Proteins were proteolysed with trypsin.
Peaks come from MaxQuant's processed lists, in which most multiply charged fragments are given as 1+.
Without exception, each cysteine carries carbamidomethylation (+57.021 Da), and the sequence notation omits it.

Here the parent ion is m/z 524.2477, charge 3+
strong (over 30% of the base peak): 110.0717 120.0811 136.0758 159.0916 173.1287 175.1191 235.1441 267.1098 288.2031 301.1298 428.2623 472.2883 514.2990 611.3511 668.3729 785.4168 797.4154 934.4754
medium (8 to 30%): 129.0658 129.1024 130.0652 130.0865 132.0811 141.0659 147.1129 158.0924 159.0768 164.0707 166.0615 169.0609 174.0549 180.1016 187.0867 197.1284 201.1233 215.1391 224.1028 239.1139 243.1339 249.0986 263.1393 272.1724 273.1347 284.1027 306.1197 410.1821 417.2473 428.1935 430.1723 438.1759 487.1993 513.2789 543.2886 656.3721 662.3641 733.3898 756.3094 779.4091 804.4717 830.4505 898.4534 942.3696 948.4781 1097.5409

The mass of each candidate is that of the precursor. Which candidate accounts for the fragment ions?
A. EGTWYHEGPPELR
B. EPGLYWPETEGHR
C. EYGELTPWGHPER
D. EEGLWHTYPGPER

A

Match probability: 99%
Interpreted peaks: {"immonium H": 110.0717, "immonium Y": 136.0758, "y1-NH3": 158.0924, "a2": 159.0768, "immonium W": 159.0916, "b2-H2O": 169.0609, "y1": 175.1191, "int EL-CO": 215.1391, "int HE-CO": 239.1139, "int EL": 243.1339, "int HE-H2O": 249.0986, "int HE": 267.1098, "int YH-CO": 273.1347, "y2": 288.2031, "int YH": 301.1298, "y3": 417.2473, "int YHE": 430.1723, "y4": 514.2990, "y5": 611.3511, "y6": 668.3729, "b6-H2O": 756.3094, "y7-H2O": 779.4091, "y7": 797.4154, "y8": 934.4754, "b8-H2O": 942.3696, "y9": 1097.5409}